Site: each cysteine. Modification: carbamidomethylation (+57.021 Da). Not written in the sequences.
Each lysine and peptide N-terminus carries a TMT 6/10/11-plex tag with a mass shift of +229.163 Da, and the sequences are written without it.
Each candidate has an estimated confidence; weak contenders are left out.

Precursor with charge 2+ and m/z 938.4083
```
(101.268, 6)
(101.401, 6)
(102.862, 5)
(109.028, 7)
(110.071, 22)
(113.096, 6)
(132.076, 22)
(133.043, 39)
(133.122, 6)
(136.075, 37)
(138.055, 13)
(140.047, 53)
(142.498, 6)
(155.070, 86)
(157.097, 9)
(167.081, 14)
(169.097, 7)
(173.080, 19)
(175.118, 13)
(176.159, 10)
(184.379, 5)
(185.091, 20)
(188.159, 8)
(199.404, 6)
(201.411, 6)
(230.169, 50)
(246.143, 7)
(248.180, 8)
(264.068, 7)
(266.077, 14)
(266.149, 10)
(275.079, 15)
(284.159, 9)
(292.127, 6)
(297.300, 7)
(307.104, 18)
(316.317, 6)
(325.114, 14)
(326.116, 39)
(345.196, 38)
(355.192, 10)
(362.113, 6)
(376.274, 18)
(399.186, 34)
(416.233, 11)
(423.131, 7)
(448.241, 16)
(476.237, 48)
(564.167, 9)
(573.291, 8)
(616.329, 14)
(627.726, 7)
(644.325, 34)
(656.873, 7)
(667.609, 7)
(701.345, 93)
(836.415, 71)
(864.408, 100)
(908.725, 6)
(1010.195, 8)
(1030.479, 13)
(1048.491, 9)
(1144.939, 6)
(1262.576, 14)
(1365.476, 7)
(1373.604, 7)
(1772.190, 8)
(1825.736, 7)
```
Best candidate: DMPAGYPSVDSSNCF (confidence 0.99)
Mods: only the fixed ones; Calculated mass: 1874.8018 Da; Mass error: +0.1 ppm; Bond coverage: 9 of 14; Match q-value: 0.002; Protein: Uncharacterized protein (NEMVEDRAFT_v1g215658, A7SQ26); Position in protein: 126-140; Species: Nematostella vectensis
Ions assigned: immonium C(cam) (133.043); immonium Y (136.075); whole tag (230.169); PSV-H2O internal (266.149); PSV internal (284.159); AGY internal (292.127); y(2) (326.116); b(1) (345.196); SNC internal (362.113); PSVD internal (399.186); y(3)-NH3 (423.131); a(2) (448.241); b(2) (476.237); b(3) (573.291); a(4) (616.329); b(4) (644.325); b(5) (701.345); a(6) (836.415); b(6) (864.408); b(8)-H2O (1030.479); b(8) (1048.491); b(10) (1262.576)

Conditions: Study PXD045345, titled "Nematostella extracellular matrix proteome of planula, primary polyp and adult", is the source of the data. Sample species: Nematostella vectensis. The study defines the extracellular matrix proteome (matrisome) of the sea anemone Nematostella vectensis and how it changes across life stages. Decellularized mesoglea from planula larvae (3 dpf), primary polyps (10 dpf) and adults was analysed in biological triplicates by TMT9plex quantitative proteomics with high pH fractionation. The sample: material: decellularized mesoglea (extracellular matrix). Protease: trypsin. Acquisition was done on Q Exactive.